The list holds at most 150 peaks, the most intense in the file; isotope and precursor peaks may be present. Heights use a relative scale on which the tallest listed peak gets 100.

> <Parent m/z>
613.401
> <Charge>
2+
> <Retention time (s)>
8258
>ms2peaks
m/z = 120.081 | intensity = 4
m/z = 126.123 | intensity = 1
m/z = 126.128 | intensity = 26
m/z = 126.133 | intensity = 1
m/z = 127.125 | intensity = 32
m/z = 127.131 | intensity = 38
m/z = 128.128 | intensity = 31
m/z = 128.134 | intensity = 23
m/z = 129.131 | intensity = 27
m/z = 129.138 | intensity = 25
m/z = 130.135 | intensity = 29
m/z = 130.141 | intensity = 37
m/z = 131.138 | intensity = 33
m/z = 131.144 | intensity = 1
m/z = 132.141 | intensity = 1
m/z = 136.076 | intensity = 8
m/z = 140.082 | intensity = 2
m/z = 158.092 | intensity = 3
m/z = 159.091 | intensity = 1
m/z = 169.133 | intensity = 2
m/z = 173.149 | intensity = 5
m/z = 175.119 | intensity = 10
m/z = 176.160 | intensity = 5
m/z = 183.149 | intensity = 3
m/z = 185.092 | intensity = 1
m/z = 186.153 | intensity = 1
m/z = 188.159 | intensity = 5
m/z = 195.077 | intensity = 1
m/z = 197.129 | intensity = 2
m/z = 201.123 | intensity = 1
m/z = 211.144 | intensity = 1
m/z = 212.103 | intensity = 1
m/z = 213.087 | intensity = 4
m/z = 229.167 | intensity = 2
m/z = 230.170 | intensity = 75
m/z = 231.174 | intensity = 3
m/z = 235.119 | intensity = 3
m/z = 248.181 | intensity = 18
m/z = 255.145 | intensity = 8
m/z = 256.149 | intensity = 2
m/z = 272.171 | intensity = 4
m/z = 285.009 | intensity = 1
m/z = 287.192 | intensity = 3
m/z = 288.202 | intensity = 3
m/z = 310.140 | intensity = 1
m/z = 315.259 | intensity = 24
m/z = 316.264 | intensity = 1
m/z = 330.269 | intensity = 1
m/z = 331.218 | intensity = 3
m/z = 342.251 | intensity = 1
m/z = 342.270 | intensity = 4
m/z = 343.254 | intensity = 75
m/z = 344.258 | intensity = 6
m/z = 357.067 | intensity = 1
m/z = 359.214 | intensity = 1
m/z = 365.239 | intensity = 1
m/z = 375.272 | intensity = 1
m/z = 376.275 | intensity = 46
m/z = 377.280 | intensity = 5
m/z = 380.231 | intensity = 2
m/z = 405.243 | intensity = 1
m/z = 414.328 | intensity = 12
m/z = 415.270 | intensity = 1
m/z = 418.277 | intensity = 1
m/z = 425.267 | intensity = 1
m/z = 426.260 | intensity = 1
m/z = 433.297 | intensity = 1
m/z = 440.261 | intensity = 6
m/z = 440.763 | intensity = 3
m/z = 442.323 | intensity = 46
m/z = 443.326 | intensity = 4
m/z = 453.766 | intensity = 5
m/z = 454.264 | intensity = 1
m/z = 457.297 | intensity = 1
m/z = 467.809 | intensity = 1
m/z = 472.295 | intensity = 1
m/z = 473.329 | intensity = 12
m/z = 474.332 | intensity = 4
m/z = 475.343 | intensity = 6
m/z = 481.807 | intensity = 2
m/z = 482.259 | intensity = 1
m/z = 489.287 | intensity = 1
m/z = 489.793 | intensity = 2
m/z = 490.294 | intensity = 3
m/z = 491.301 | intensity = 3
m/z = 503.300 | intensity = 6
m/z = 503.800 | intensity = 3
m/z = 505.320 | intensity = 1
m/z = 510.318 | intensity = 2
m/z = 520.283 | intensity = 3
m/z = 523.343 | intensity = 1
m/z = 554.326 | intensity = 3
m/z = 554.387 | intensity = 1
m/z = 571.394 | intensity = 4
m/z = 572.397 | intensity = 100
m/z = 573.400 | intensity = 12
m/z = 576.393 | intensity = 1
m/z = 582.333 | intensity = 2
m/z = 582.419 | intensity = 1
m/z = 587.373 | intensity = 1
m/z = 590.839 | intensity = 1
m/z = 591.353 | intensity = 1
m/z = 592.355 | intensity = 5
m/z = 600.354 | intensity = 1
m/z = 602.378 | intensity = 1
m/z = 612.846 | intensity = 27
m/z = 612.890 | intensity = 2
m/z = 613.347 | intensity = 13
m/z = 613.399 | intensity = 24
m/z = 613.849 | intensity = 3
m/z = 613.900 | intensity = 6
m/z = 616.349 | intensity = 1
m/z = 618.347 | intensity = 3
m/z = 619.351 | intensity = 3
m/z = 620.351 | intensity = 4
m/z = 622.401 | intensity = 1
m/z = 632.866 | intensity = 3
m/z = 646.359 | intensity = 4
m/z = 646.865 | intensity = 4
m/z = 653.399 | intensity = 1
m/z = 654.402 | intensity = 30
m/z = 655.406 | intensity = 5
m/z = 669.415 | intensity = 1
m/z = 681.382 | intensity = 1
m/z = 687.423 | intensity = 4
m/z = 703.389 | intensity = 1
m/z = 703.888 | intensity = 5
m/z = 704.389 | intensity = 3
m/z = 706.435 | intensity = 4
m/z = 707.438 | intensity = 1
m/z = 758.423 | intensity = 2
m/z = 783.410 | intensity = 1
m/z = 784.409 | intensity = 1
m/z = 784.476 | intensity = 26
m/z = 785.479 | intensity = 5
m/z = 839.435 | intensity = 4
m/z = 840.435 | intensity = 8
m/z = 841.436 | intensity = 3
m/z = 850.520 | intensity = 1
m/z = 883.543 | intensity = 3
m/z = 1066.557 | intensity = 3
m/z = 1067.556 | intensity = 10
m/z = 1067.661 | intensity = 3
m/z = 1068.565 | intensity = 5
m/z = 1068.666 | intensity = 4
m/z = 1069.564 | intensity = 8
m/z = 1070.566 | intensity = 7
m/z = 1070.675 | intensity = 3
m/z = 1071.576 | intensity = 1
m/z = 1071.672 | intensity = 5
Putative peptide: [TMT6plex]-LVPDPVK[TMT6plex], probability 99%
PTMs: a TMT 6/10/11-plex tag on the N-terminus and a TMT 6/10/11-plex tag on K7
Formula: C52[13C]8H102N10[15N]2O14
Calculated monoisotopic mass: 1224.7848 Da
Bond coverage: 6 of 6
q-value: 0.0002
Protein: Plexin-C1 (PLXNC1, O60486)
Protein positions: 429-435
Observed mass: 1224.787 Da
Residues the ladder does not order: none
Fragment ions: 572.397 [y3], 343.254 [b1], 230.170 [cleaved tag], 442.323 [b2], 376.275 [y1], 127.131 [reporter], 130.141 [reporter], 131.138 [reporter], 127.125 [reporter], 128.128 [reporter], 654.402 [b4], 130.135 [reporter], 129.131 [reporter], 126.128 [reporter], 784.476 [y5], 129.138 [reporter], 613.399 [precursor(2+)], 315.259 [a1], 128.134 [reporter], 573.400 [y3 M+1], 414.328 [a2], 613.900 [precursor(2+) M+1], 475.343 [y2], 344.258 [b1 M+1], 655.406 [b4 M+1], 785.479 [y5 M+1], 377.280 [y1 M+1], 443.326 [b2 M+1], 213.087 [internal PD], 687.423 [y4], 883.543 [y6], 231.174 [cleaved tag M+1], 169.133 [internal VP-CO], 197.129 [internal VP], 310.140 [internal PDP], 669.415 [y4-H2O], 554.387 [y3-H2O], 132.141 [reporter M+1], 131.144 [reporter], 185.092 [internal PD-CO], 850.520 [b6], 316.264 [a1 M+1], 126.133 [reporter], 126.123 [reporter]

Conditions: organism=Homo sapiens. Sample conditions: material: lung tissue; clinical group: never-smoker lung adenocarcinoma without EGFR or ALK alteration; extract: tryptic peptides, high-pH reversed-phase fraction, global proteome; fraction: 10. Peptides were produced with trypsin as the protease. Precursors were fragmented using HCD; instrument: Q Exactive.